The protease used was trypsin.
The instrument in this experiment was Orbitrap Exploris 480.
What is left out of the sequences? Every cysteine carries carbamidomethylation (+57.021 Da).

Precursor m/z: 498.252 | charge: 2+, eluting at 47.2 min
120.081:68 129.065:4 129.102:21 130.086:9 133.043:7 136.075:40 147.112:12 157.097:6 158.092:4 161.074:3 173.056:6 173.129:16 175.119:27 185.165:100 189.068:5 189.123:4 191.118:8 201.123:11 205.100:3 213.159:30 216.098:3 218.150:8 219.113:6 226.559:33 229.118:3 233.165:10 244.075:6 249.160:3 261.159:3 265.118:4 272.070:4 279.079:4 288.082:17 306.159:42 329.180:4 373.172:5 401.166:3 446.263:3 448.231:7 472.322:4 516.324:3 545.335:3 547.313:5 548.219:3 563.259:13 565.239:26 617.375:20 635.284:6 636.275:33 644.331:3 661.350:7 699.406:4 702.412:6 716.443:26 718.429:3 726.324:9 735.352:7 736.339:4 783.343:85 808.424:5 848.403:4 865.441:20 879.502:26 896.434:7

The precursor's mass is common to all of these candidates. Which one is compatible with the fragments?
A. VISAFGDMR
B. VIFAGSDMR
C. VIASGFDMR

B, i.e. VIFAGSDMR. Match counts for b and y ions: 5 for A, 7 for B and 5 for C.

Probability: 99%
Ions assigned: Imm-F (120.081), AG internal (129.065), y1-NH3 (158.092), y1 (175.119), a2 (185.165), FA-CO internal (191.118), b2 (213.159), AGS internal (216.098), FA internal (219.113), IF-CO internal (233.165), IF internal (261.159), y2 (306.159), y5 (565.239), y6 (636.275), y7 (783.343), y8 (896.434)